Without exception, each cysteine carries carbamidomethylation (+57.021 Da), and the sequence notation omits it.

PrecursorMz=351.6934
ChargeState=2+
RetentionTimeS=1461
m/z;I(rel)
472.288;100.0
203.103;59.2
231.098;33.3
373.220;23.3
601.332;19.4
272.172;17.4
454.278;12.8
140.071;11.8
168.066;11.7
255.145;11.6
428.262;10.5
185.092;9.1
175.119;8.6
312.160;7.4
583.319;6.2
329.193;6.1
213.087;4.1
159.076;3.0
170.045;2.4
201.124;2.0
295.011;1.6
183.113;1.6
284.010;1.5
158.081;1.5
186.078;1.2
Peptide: TEVTPR
Estimated probability: 0.99
Other contenders: -
Mods: none; Formula: C29H51N9O11; Precursor error: +2.1 ppm; Intensity explained: 82%
What each peak is:
y1: 175.119
y2: 272.172
y3: 373.220
y4: 472.288
y5: 601.332
b2: 231.098
y2-NH3: 255.145
y4-H2O: 454.278
y5-H2O: 583.319
b2-H2O: 213.087
a2: 203.103
internal-VT-H2O: 183.113
internal-VT: 201.124

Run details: The origin of the sample is Homo sapiens. Enzyme used for proteolysis: trypsin. How were the ions fragmented? By HCD.